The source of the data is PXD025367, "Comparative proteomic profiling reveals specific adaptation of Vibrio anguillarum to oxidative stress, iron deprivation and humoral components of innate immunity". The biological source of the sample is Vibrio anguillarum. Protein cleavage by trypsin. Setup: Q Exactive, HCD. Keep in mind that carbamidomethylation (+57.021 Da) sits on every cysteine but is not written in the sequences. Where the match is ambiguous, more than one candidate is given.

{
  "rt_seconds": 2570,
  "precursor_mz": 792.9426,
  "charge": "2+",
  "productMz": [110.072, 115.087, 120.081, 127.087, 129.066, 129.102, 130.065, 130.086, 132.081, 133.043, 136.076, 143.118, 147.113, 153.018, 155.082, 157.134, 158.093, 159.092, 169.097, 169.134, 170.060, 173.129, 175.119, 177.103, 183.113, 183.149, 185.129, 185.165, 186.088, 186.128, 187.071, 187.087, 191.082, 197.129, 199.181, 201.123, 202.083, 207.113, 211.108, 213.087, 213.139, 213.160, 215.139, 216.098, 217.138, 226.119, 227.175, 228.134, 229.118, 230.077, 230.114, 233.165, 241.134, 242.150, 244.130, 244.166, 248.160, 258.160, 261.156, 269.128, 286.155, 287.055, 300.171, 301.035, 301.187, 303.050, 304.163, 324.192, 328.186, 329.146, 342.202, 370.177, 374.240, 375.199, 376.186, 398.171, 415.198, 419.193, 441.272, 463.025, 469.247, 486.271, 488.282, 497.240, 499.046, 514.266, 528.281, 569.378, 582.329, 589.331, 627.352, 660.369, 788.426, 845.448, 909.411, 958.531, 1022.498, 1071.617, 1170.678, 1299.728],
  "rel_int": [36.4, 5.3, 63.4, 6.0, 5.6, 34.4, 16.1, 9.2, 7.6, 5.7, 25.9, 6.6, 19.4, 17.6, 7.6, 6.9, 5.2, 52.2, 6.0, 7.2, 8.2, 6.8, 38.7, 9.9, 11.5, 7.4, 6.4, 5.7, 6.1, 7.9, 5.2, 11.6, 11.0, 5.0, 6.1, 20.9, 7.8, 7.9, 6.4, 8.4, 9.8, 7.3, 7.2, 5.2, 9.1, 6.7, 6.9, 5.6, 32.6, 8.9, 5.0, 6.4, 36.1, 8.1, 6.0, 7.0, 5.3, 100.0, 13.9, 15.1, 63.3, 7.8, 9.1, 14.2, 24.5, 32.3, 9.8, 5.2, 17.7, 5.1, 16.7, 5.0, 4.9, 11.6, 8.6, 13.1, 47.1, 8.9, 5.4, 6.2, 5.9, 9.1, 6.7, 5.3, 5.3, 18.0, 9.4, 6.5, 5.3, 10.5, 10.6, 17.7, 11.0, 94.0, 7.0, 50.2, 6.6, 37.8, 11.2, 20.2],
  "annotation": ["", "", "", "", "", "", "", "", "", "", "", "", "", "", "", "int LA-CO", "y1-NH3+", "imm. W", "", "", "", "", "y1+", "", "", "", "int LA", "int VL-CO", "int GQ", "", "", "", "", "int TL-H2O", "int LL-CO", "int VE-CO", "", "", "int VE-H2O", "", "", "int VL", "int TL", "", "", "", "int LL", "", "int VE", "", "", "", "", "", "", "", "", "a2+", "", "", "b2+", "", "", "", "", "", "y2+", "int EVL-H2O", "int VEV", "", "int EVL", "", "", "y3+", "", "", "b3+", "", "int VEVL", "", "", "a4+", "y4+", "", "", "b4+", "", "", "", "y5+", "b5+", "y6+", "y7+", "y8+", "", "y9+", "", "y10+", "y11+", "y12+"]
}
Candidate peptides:
- WVEVLLGQATLAER [99%]
Mods: none | Formula: C72H117N19O21 | Error: +2.2 ppm | Bond coverage: 12 of 13 | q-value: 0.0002 | From protein: Chaperone protein HtpG (htpG, A0AAW4BCD6) | Location: 601-614 | Species: Vibrio anguillarum | Measured neutral mass: 1583.871 Da | Order not fixed by the main ion series: W1-V2